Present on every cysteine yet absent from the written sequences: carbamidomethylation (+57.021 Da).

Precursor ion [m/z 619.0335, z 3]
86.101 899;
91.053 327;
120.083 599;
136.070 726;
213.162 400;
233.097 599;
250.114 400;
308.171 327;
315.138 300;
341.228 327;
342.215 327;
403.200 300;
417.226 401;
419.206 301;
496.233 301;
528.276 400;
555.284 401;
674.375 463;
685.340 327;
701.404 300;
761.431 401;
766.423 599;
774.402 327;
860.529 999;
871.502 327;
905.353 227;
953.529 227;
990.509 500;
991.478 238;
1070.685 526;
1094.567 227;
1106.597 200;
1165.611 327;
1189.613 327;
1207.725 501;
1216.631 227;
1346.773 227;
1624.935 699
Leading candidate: IVQLGHHPLVTLSEAIK - 60%; or IVQLGHHPLVTLSEALK - 35%
Neutral mass: 1854.079 Da
Annotation (first sequence): 86.101 is a(1), 213.162 is b(2), 308.171 is int LGH, 341.228 is b(3), 701.404 is y(13) 2+, 761.431 is y(7), 860.529 is y(8), 871.502 is y(16) 2+, 1070.685 is y(10), 1207.725 is y(11), 1624.935 is y(15)-H2O

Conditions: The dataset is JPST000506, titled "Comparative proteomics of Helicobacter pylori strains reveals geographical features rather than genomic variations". Sample details: organism: Helicobacter pylori. For digestion, trypsin was used.